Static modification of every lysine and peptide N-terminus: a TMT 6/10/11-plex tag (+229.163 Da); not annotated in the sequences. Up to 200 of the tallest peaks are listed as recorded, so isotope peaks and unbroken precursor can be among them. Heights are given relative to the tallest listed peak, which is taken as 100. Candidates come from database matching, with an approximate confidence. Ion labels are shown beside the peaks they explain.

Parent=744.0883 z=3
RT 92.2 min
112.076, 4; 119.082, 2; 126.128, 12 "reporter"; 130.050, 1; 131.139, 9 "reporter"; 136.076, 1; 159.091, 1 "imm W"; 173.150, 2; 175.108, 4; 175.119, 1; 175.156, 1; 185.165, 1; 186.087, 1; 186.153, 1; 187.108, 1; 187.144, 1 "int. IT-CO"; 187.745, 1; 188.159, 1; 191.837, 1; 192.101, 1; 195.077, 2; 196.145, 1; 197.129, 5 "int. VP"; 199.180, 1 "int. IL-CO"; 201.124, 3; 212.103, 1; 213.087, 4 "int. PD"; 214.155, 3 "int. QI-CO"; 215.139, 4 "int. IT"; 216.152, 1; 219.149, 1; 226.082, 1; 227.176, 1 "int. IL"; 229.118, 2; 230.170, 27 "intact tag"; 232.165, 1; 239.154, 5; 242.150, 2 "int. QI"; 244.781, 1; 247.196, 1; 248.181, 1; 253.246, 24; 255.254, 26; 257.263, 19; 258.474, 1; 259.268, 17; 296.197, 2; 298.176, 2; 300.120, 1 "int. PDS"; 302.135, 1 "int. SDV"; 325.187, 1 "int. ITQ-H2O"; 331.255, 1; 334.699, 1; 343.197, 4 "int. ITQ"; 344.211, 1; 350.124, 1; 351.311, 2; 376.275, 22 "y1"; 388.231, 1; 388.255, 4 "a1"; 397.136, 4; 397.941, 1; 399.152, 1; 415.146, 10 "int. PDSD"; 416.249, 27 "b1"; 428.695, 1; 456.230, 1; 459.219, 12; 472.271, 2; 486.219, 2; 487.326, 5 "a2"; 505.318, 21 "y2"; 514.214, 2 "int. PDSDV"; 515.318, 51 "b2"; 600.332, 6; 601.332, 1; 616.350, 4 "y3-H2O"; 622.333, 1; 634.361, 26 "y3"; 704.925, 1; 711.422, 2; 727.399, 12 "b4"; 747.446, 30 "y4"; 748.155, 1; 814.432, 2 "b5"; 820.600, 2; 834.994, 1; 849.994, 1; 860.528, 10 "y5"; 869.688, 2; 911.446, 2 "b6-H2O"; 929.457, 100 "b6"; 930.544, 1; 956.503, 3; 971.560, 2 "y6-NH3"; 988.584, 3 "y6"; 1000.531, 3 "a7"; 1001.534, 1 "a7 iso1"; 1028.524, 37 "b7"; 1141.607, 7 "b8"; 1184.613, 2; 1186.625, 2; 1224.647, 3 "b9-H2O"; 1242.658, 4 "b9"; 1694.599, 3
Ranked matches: {"WVPDSDVITQILEEK": "near certain, 99%"}
PTMs: only the fixed ones
Chemical formula: C96[13C]8H166N20[15N]2O31
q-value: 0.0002
Source protein: Glutathione S-transferase dhar3 (KIW84_053562, A0A9D4WTA4)
Residues: 121-135
Residues whose order the peaks leave open: P3-D4

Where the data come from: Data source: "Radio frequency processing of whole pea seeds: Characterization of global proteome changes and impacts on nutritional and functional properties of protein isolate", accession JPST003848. Organism(s): Lathyrus oleraceus subsp. oleraceus. Sample details: material: seed protein isolate. Digestion was done with trypsin. The data come from Q Exactive.